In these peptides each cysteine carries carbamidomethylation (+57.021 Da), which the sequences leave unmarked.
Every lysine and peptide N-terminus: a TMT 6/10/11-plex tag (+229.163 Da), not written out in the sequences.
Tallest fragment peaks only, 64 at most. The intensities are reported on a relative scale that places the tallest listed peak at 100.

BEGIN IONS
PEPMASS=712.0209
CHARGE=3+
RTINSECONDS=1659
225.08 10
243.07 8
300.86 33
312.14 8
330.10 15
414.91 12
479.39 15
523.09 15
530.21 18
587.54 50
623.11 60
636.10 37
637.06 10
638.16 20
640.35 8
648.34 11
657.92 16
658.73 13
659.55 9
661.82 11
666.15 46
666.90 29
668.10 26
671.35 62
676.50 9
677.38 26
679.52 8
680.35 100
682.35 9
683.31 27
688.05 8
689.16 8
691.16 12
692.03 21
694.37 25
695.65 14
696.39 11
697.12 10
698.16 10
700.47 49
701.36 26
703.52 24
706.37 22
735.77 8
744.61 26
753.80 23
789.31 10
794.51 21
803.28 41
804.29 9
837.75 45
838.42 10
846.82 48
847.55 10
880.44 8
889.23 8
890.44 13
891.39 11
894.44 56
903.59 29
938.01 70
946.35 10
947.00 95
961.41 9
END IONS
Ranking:
#1 RVDVEESEASSSVSISHS: 99%
Modifications: only the fixed ones
Formula: C84[13C]4H145N24[15N]O36
Calculated mass: 2133.0389 Da
Precursor mass error: +0.9 ppm
Protein match: Lamin-B1 (LMNB1, P20700)
Location: 418-435
Measured neutral mass: 2133.041 Da
Residues whose order the peaks leave open: R1-D3, V4-E5, S7-E8, S11-V13, H17-S18
Peak assignments:
225.08: y2-H2O
243.07: y2
300.86: b3²⁺
312.14: y3-H2O
330.10: y3
414.91: b5²⁺
479.39: b6²⁺
530.21: y5
587.54: b8²⁺
623.11: b9²⁺
666.15: b10²⁺
803.28: y8 or b13²⁺
846.82: b14²⁺
890.44: y9
961.41: y10

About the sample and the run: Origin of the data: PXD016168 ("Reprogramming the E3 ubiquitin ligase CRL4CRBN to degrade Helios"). Species of origin: Homo sapiens. The enzyme used for digestion was trypsin. Setup: Orbitrap Fusion Lumos, CID. Fragments were measured at unit resolution, so match them within 0.5 m/z.